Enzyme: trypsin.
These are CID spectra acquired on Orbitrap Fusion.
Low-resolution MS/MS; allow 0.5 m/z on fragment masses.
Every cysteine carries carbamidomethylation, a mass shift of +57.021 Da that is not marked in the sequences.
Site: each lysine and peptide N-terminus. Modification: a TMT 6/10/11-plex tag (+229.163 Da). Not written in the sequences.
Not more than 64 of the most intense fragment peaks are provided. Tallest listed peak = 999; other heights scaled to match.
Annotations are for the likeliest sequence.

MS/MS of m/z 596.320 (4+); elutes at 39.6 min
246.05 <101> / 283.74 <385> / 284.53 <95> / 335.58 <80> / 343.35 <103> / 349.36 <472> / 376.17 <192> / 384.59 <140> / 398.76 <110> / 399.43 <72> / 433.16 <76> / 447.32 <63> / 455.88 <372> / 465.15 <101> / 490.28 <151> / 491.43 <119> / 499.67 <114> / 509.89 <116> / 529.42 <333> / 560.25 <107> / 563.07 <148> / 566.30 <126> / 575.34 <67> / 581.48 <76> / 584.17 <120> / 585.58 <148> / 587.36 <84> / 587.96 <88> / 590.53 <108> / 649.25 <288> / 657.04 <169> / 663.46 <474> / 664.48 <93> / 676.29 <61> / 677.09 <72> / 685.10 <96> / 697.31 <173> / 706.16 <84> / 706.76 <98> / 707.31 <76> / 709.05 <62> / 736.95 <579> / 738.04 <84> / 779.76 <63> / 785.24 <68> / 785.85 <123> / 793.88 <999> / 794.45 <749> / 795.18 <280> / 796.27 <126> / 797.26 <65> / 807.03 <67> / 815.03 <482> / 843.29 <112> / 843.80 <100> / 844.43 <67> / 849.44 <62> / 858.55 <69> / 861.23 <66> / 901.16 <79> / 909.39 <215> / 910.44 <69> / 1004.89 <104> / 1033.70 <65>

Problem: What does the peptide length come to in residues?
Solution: Peptide length = 19 residues.

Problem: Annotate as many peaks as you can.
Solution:
y(2): 246.05
b(3)^2: 283.74
b(4)^2: 349.36
y(10)^3: 376.17
b(5)^2: 398.76
b(6)^2: 455.88
b(11)^3: 509.89
b(7)^2: 529.42
b(3): 566.30
y(5): 575.34
y(17)^3: 649.25
y(12)^2: 663.46
b(4): 697.31
y(13)^2 or b(18)^3: 736.95
y(14)^2: 793.88
y(15)^2: 843.29
y(16)^2: 909.39
b(16)^2: 1004.89

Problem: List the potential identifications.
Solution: {"HAQMVNFEALRPLAAEEAR": "99%"}

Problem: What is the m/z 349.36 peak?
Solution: Assignment for m/z 349.36: b(4)^2, i.e. the first 4 residues (HAQM), charge 2+.